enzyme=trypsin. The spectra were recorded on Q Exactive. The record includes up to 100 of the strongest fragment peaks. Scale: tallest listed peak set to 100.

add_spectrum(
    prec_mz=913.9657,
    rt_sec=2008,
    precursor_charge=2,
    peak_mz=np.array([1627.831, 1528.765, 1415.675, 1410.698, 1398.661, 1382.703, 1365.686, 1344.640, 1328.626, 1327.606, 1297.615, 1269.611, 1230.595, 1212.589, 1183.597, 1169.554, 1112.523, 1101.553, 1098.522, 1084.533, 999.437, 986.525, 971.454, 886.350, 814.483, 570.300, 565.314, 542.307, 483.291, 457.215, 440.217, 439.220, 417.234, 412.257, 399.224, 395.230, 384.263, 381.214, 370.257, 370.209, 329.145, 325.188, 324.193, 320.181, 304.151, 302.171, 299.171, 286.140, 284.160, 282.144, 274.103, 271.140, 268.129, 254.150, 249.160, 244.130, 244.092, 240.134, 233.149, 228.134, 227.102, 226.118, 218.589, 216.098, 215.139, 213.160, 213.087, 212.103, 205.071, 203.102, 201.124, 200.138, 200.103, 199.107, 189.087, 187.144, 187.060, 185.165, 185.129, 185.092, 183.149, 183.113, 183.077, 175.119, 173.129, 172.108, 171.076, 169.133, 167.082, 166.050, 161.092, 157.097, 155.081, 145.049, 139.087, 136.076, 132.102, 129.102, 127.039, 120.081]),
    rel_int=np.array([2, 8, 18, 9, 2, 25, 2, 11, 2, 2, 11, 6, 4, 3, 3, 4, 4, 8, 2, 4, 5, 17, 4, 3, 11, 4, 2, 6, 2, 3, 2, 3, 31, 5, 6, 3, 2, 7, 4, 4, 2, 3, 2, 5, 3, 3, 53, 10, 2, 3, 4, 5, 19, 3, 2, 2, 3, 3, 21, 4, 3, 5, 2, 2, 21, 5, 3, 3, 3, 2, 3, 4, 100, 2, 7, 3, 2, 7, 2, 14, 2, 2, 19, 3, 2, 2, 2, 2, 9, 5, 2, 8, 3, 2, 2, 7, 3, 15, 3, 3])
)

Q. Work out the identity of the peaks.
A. 132.102 (y1 +L) | 233.149 (y2 +T) | 320.181 (y3 +S) | 417.234 (y4 +P) | 814.483 (y7 +RQI) | 986.525 (y9 +GD) | 1101.553 (y10 +D) | 1230.595 (y11 +E) | 1344.640 (y12 +N) | 1415.675 (y13 +A) | 1528.765 (y14 +I) | 1627.831 (y15 +V) | 200.103 (b2 +AQ) | 299.171 (b3 +V) | 412.257 (b4 +I) | 483.291 (b5 +A) | 1169.554 (b11) | 1297.615 (b12 +Q) | 1410.698 (b13 +I) | 215.139 (y2-H2O) | 302.171 (y3-H2O) | 399.224 (y4-H2O) | 1084.533 (y10-NH3) | 1212.589 (y11-H2O) | 1327.606 (y12-NH3) | 1398.661 (y13-NH3) | 183.077 (b2-NH3) | 282.144 (b3-NH3) | 395.230 (b4-NH3) | 172.108 (a2) | 384.263 (a4) | 1269.611 (a12) | 1382.703 (a13) | 157.097 (PS-CO internal) | 161.092 (ST-CO internal) | 167.082 (PS-H2O internal) | 171.076 (ST-H2O internal) | 185.092 (PS internal) | 185.129 (IA internal) | 185.165 (VI-CO internal) | 189.087 (ST internal) | 200.138 (QV-CO internal) | 213.160 (VI internal) | 216.098 (NE-CO internal) | 228.134 (QV internal) | 244.092 (NE internal) | 268.129 (PST-H2O internal) | 286.140 (PST internal) | 457.215 (GDRQ internal)

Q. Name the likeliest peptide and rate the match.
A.
  AQVIANEDGDRQIPSTL (0.99)

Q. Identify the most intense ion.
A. The ion at m/z 200.103 is b2, corresponding to the first 2 residues (AQ), charge 1+.